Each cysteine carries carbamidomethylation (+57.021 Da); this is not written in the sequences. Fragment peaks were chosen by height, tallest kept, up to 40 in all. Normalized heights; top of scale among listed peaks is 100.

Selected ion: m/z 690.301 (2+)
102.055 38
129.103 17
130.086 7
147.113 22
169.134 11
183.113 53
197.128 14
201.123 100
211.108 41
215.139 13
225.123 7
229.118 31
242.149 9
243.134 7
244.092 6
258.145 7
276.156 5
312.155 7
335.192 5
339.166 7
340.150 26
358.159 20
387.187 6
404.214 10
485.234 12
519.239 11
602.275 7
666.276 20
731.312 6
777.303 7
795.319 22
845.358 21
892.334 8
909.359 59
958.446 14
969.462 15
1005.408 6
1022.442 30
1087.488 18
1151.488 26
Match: EVELNEM(ox)DQEK (confident)
Modified residues: oxidation on M7
Backbone bonds with an ion: 9 of 10
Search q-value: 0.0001
From protein: Solute carrier family 3 member 2a (slc3a2a, F1QSI9)
Protein positions: 9-19
Neutral mass: 1378.587 Da
Stretches of unproven order: E1-V2
Peaks accounted for: 102.055 a1; 129.103 y1-18; 130.086 y1-17; 147.113 y1; 201.123 a2; 211.108 b2-18; 215.139 EL-28 internal; 225.123 EL-18 internal; 229.118 b2; 243.134 EL internal; 244.092 NE internal; 258.145 y2-18; 276.156 y2; 340.150 b3-18; 358.159 b3; 387.187 y3-17; 404.214 y3; 519.239 y4; 602.275 y5-64; 666.276 y5; 777.303 y6-18; 795.319 y6; 845.358 y7-64; 892.334 y7-17; 909.359 y7; 958.446 y8-64; 1022.442 y8; 1087.488 y9-64; 1151.488 y9

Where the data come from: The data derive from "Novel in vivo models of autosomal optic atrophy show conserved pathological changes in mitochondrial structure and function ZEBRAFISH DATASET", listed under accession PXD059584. Sample organism: Danio rerio. Protease: trypsin. Acquisition instrument: Q Exactive. Processing: isotope clusters collapsed and converted to charge 1; other peaks left as measured.